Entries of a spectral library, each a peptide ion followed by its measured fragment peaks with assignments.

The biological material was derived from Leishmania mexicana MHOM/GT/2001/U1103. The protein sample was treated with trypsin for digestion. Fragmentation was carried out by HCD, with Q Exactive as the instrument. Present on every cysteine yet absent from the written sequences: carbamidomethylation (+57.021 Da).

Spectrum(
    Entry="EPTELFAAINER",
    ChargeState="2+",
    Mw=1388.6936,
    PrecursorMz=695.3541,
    Mz=np.array([1163.607,1063.571,1062.554,1044.538,933.515,820.431,803.401,673.363,626.355,602.326,552.268,531.289,514.264,494.310,439.182,421.171,418.204,411.188,401.178,393.176,384.149,344.182,328.150,326.170,310.140,304.162,298.177,292.129,290.150,288.203,282.144,244.092,231.097,219.113,213.087,209.092,203.102,199.108,187.071,181.097]),
    RelativeIntensity=np.array([17,6,16,4,39,100,5,65,3,36,7,16,4,4,27,18,13,12,12,6,4,7,6,3,25,4,5,13,7,5,8,4,43,6,14,18,9,12,4,12]),
    annotation=["y10","","y9","y9-H2O","y8","y7","y7-NH3","y6","","y5","b5-H2O","y4","y4-NH3","","b4-H2O","","y3","","y3-NH3","","","internal-TEL","b3","internal-TEL-H2O","b3-H2O","y2","","","internal-FAA","","","internal-NE","internal-TE","internal-FA","internal-TE-H2O","b2-H2O","internal-TE-CO","a2","",""]
)
Probability: 99%

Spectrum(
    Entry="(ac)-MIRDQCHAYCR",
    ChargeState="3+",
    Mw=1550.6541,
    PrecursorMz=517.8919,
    Mz=np.array([846.363,818.367,789.377,788.366,755.349,706.310,686.327,658.341,657.333,640.311,569.249,558.271,529.273,498.213,368.155,318.123,274.119,272.172,260.106,255.145,254.161,253.165,247.074,246.090,229.064,219.080,218.096,187.144]),
    RelativeIntensity=np.array([4,7,4,4,2,4,4,5,4,2,10,4,4,6,2,4,1,100,5,6,2,2,10,4,2,17,5,2]),
    annotation=["b6","a6","","","","y5","b5","","","","y4","b4","","y3","","y2-NH3","","","","","","","","","","","",""]
)
Probability: 99%